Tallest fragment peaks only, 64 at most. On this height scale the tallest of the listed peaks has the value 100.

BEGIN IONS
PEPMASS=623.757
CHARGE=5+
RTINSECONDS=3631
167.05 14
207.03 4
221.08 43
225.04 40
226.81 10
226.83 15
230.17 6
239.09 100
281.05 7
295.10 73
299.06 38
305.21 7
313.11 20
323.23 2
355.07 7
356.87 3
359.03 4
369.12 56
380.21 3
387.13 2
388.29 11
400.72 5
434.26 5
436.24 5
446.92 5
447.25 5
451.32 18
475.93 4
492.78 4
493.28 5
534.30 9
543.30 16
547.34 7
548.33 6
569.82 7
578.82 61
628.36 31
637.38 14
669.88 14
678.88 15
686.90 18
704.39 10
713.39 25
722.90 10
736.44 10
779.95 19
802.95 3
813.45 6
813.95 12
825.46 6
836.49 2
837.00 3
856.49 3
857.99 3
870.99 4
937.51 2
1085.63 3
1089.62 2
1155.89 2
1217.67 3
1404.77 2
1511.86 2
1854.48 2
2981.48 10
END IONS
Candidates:
1) [TMTpro]-RSHDALTAVTSLSVDK[TMTpro]TSGEK[TMTpro]: 0.99
Mods: a TMTpro tag on the N-terminus, a TMTpro tag on K16 and a TMTpro tag on K21
Share of listed intensity explained: 36%
Bonds covered: 14 of 20
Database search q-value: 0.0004
Labelled peaks: 305.21 is whole tag | 400.72 is b(4)(2+) | 436.24 is b(5)(2+) | 451.32 is y(1) | 492.78 is b(6)(2+) | 493.28 is b(6)(2+) iso1 | 534.30 is b(7)-18(2+) | 543.30 is b(7)(2+) | 569.82 is b(8)-18(2+) | 578.82 is b(8)(2+) | 628.36 is b(9)(2+) | 637.38 is y(3) | 669.88 is b(10)-18(2+) | 678.88 is b(10)(2+) | 686.90 is y(7)(2+) | 713.39 is b(11)-18(2+) | 736.44 is y(8)(2+) | 779.95 is y(9)(2+) | 813.45 is b(13)-18(2+) | 813.95 is b(13)-17(2+) | 825.46 is y(5) | 836.49 is y(10)(2+) | 837.00 is y(10)(2+) iso1

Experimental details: The proteins had been digested by trypsin. Spectra were acquired on Orbitrap Fusion Lumos.